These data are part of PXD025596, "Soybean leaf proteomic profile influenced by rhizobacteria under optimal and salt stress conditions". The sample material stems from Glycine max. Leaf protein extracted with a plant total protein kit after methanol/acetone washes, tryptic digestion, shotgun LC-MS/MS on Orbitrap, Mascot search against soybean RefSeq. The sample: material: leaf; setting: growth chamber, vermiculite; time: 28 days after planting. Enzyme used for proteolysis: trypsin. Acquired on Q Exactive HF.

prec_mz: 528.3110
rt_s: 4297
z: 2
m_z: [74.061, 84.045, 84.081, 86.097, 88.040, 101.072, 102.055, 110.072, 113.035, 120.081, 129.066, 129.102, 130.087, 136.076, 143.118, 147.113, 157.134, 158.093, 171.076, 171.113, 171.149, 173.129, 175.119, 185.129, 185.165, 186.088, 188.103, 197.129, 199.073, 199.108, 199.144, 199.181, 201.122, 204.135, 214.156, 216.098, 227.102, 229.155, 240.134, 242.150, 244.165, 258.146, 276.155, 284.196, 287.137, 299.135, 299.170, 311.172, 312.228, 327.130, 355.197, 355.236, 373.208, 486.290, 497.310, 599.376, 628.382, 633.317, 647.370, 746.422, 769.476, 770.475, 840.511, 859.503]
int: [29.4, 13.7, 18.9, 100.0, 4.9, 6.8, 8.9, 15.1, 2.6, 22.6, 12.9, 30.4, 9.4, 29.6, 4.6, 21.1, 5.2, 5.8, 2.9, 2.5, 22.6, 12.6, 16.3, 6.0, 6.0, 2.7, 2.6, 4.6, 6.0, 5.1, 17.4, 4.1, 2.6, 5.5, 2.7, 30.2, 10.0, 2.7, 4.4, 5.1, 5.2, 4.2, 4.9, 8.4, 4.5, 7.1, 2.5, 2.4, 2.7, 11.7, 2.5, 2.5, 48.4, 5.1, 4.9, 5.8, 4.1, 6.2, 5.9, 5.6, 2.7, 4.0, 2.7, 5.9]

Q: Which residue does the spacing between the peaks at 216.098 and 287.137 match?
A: A difference of 71.039 is observed; it matches alanine (A), residue mass 71.037.

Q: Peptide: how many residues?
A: It contains 10 residues.

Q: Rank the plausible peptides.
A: TNAGILLPEK, 99%

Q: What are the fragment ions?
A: a1 (74.061), imm E-H2O (84.045), imm K-NH3 (84.081), imm L/I (86.097), internal AG-CO (101.072), imm E (102.055), internal AG (129.066), y1-H2O (129.102), y1-NH3 (130.087), internal GI-CO (143.118), y1 (147.113), internal NA-CO (158.093), internal GI (171.113), internal NA (186.088), a2 (188.103), b2-NH3 (199.073), internal PE-CO (199.108), b2 (216.098), internal PE (227.102), internal AGI (242.150), y2-H2O (258.146), y2 (276.155), internal GIL (284.196), b3 (287.137), b4-NH3 (327.130), y3-H2O (355.197), internal AGIL (355.236), y3 (373.208), y4 (486.290), y5 (599.376), y7 (769.476), y8 (840.511)